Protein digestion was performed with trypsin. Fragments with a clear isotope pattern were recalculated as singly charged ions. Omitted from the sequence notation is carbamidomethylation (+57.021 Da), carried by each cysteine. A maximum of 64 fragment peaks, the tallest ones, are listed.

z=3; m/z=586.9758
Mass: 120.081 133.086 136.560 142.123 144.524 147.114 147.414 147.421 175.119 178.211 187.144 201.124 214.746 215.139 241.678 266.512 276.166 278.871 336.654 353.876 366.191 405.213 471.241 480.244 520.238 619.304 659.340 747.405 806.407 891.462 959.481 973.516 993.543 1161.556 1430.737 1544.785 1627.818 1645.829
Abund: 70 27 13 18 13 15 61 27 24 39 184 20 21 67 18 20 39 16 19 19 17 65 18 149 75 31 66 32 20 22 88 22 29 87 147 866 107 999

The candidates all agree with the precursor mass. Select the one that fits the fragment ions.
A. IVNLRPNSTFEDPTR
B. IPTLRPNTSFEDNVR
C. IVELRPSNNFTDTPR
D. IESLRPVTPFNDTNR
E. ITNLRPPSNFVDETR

(E)
Ion types: b and y; matched: 3 for A, 2 for B, 2 for C, 2 for D and 12 for E.

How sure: 0.99
Peak annotations: 175.119 y1, 276.166 y2, 405.213 y3, 520.238 y4, 619.304 y5, 1161.556 y10, 659.340 y11++, 1430.737 y12, 1544.785 y13, 1645.829 y14, 215.139 b2, 993.543 b9, 1627.818 y14-H2O, 187.144 a2, 120.081 imm(F)